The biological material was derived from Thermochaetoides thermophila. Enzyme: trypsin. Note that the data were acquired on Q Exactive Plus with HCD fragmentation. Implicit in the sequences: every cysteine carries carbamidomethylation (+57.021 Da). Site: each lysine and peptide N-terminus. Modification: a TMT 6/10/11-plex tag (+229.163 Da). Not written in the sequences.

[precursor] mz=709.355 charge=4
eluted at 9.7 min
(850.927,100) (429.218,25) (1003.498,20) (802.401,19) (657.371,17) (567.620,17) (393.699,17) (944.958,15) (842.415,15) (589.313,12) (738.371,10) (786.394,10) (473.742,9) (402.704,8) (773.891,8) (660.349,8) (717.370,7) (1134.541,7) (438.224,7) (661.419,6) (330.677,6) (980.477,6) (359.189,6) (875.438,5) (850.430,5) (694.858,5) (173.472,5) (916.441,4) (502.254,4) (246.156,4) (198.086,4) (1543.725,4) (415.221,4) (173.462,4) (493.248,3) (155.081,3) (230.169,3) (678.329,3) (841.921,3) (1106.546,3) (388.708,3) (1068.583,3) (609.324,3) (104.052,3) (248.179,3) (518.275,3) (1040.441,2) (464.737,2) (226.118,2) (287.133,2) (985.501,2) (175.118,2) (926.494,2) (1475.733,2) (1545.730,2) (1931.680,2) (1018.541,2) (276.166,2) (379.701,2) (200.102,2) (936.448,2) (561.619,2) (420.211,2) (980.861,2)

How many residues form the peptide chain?
Peptide length = 26 residues.

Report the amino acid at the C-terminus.
That is arginine (R).

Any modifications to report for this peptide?
No modifications to list.

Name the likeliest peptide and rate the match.
GGSSAAGSAAGMPGASGNAQNQDKER (confidence 90%)

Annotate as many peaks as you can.
175.12 is y1, 661.42 is y3, 1018.54 is y6, 609.32 is y8^2, 694.86 is y10^2, 1475.73 is y11, 738.37 is y11^2, 773.89 is y12^2, 802.40 is y13^2, 850.93 is y14^2, 567.62 is y14^3, 916.44 is y15^2, 944.96 is y16^2, 980.48 is y17^2, 518.28 is b4, 589.31 is b5, 660.35 is b6, 717.37 is b7, 875.44 is b9, 1003.50 is b11, 1134.54 is b12, 287.13 is y2-NH3, 841.92 is y14-H2O^2, 842.42 is y14-NH3^2, 936.45 is y16-NH3^2, 786.39 is b8-H2O, 1106.55 is a12, 155.08 is PG internal, 200.10 is AQ internal, 226.12 is PGA internal, 104.05 is imm(M), 230.17 is cleaved tag

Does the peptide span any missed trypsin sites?
Count: 1. Location: after K24.